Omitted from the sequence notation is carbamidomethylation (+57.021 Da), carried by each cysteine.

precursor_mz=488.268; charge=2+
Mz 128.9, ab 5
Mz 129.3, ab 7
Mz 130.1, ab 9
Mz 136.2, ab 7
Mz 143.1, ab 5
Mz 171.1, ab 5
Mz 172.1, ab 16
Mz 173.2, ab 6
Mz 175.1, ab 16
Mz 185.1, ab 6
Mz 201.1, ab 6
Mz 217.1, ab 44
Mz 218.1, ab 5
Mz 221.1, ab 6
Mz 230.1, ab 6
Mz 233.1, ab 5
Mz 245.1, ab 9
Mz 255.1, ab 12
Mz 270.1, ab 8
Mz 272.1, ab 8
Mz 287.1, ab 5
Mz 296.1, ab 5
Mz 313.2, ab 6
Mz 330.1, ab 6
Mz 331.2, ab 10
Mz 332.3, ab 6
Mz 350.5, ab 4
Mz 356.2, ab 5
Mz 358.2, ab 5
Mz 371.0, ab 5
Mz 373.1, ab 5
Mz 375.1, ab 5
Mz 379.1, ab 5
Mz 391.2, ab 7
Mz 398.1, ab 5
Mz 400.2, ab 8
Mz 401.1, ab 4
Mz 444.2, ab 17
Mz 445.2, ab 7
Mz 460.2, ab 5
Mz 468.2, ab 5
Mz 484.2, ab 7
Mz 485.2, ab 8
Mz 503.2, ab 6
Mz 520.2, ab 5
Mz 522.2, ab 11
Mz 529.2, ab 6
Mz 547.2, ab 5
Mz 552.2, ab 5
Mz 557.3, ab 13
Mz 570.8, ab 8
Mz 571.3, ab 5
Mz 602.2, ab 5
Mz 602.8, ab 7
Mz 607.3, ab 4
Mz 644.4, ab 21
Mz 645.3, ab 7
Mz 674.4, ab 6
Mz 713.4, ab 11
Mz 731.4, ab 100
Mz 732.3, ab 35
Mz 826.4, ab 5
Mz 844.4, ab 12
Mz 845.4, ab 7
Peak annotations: 175.1 (y1), 217.1 (a2), 245.1 (b2), 255.1 (y2-NH3), 272.1 (y2), 356.2 (y3-NH3), 373.1 (y3), 391.2 (a4), 444.2 (y4), 557.3 (y5), 644.4 (y6), 645.3 (y6 iso1), 713.4 (y7-H2O), 731.4 (y7), 732.3 (y7 iso1), 826.4 (y8-H2O), 844.4 (y8), 845.4 (y8 iso1)
Top hit: MLSSLATPR (prob. 0.99)
Modified residues: none
Molecular formula: C41H74N12O13S
Share of listed intensity explained: 54%
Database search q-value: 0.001
Source protein: Uncharacterized protein (Tery_0837, Q117S4)
Protein's organism: Trichodesmium erythraeum
Order not shown by the fragments: none

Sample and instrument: The sample comes from Trichodesmium erythraeum IMS101. Experimental condition: strain: IMS101. The protease used was trypsin. Acquired on Orbitrap Fusion. Low-resolution MS/MS; allow 0.5 m/z on fragment masses.